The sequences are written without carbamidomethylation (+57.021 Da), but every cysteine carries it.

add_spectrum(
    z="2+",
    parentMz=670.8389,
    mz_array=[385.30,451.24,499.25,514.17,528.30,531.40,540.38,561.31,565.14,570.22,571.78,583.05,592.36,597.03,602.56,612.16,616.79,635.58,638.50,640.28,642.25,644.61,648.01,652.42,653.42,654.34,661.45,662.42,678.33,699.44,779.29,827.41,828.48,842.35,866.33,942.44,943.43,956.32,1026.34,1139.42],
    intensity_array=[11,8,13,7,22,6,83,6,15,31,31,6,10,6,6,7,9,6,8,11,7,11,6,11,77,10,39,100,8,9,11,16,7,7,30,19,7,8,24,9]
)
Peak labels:
385.30 y3
499.25 y4
514.17 b4
531.40 y9-H2O²⁺
540.38 y9²⁺
642.25 b5
661.45 precursor-H2O²⁺
699.44 y6
827.41 y7
828.48 y7 13C
842.35 b7
942.44 y8
943.43 y8 13C
956.32 b8
Top hit: FNHDQSINPIR - almost certain, 99%
Calculated monoisotopic mass: 1339.6633 Da; Precursor mass error: -0.0 ppm; Cleavages seen: 6 of 10; Neutral mass: 1339.663 Da

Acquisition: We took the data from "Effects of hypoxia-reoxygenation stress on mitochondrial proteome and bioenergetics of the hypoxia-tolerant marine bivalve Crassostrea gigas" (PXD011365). The sample material stems from Magallana gigas. The proteins had been digested by trypsin. Expect fragment mass errors of up to 0.5 m/z.